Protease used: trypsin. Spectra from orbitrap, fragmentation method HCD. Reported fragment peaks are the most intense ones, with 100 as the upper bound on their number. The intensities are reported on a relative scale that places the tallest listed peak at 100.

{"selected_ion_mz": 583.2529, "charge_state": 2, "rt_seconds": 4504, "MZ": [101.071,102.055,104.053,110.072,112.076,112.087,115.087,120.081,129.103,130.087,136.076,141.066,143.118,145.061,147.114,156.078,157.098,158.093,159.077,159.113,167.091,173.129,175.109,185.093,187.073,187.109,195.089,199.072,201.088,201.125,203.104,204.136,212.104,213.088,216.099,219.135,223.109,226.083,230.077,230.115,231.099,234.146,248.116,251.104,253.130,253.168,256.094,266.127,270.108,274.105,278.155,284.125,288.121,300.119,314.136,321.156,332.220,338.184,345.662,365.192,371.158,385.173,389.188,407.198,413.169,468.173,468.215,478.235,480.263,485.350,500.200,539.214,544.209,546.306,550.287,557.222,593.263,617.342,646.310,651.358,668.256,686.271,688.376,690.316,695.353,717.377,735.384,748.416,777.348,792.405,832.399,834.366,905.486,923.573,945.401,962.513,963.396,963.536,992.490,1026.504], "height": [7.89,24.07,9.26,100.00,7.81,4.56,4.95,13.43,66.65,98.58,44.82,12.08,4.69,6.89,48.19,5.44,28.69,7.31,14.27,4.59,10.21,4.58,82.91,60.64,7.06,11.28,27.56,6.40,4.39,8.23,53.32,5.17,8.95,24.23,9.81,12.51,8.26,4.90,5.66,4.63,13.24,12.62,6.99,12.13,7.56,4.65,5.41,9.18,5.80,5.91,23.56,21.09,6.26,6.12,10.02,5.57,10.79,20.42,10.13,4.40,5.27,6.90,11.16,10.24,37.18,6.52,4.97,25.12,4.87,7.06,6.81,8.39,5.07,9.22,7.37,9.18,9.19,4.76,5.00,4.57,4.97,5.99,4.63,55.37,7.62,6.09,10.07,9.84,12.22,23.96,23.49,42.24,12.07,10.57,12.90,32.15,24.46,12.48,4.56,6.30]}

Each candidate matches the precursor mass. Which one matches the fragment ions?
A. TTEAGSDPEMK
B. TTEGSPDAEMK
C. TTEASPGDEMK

B, that is, TTEGSPDAEMK.

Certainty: almost certain
Interpreted peaks: 147.114: y1 +K | 278.155: y2 +M | 407.198: y3 +E | 478.235: y4 +A | 593.263: y5 +D | 690.316: y6 +P | 345.662: y6^2 | 777.348: y7 +S | 834.366: y8 +G | 203.104: b2 +TT | 129.103: y1-H2O | 130.087: y1-NH3 | 389.188: y3-H2O | 945.401: y9-H2O | 185.093: b2-H2O | 314.136: b3-H2O | 371.158: b4-H2O | 175.109: a2 | 256.094: int EGS-H2O | 270.108: int TEG-H2O | 274.105: int EGS | 284.125: int PDA | 288.121: int TEG | 300.119: int SPD | 413.169: int PDAE | 544.209: int PDAEM | 102.055: imm(E) | 104.053: imm(M)